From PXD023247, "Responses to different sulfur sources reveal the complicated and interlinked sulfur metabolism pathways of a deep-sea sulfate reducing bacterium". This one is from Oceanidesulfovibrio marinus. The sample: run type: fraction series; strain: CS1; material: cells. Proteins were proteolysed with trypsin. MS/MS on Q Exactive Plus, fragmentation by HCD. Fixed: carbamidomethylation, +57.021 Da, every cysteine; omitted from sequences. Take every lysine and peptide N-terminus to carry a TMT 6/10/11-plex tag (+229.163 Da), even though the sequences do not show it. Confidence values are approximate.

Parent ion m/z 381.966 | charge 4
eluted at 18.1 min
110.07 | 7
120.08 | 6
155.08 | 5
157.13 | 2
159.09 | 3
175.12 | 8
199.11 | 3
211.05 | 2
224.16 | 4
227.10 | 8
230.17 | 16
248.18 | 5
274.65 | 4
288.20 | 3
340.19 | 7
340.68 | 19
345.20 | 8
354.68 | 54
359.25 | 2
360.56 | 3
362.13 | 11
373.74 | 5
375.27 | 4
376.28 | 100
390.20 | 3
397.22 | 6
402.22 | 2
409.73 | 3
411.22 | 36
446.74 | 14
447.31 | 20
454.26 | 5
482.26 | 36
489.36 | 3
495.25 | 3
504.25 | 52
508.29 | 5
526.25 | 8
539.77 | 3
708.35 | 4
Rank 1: DHPELADAAK
Reliability: almost certain
PTMs: only the fixed ones | Molecular formula: C61[13C]8H111N15[15N]2O21 | Theoretical neutral mass: 1523.8350 Da | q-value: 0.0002 | Source protein: Arginine--tRNA ligase (argS, A0ABX6NAA8) | Taxon: Oceanidesulfovibrio marinus | Order not fixed by the main ion series: P3-E4
Ions assigned:
110.07: H immonium
199.11: internal PE-CO
224.16: y2++
227.10: internal PE
230.17: cleaved tag
340.19: internal PEL
345.20: b1+
354.68: b4++
359.25: y1-NH3+
376.28: y1+
402.22: b5-H2O++
411.22: b5++
446.74: b6++
447.31: y2+
454.26: a2+
482.26: b2+
495.25: b7-H2O++
504.25: b7++
526.25: internal PELAD
539.77: b8++
708.35: b4+